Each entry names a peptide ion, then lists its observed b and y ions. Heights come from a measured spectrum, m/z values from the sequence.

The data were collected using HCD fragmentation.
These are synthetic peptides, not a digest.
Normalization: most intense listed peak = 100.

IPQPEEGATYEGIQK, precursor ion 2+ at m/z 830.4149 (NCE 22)
ion 147.113: 5 = y1
ion 211.144: 9 = b2
ion 275.171: 12 = y2
ion 339.203: 37 = b3
ion 436.255: 1 = b4
ion 445.277: 13 = y4
ion 565.298: 4 = b5
ion 574.320: 4 = y5
ion 661.317: 21 = y12++
ion 694.341: 7 = b6
ion 725.346: 36 = y13++
ion 737.383: 5 = y6
ion 773.873: 100 = y14++
ion 822.399: 10 = b8
ion 838.430: 6 = y7
ion 909.468: 2 = y8
ion 923.447: 2 = b9
ion 966.489: 9 = y9
ion 1086.510: 1 = b10
ion 1095.532: 4 = y10
ion 1215.553: 6 = b11
ion 1224.574: 1 = y11
ion 1272.574: 4 = b12
ion 1321.627: 50 = y12
ion 1385.658: 8 = b13
ion 1449.686: 7 = y13

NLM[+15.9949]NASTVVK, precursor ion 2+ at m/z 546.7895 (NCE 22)
ion 147.113: 18 = y1
ion 228.134: 36 = b2
ion 246.181: 15 = y2
ion 345.250: 1 = y3
ion 375.170: 20 = b3
ion 433.226: 21 = y8++
ion 446.297: 2 = y4
ion 489.213: 5 = b4
ion 489.768: 40 = y9++
ion 533.329: 21 = y5
ion 560.250: 7 = b5
ion 604.366: 19 = y6
ion 718.409: 68 = y7
ion 847.398: 6 = b8
ion 865.445: 100 = y8
ion 946.466: 8 = b9

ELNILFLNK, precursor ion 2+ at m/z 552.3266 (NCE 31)
ion 147.113: 10 = y1
ion 243.134: 17 = b2
ion 261.156: 68 = y2
ion 357.177: 22 = b3
ion 374.240: 48 = y3
ion 470.261: 5 = b4
ion 521.308: 80 = y4
ion 583.345: 2 = b5
ion 634.392: 100 = y5
ion 747.476: 26 = y6
ion 861.519: 45 = y7
ion 974.603: 2 = y8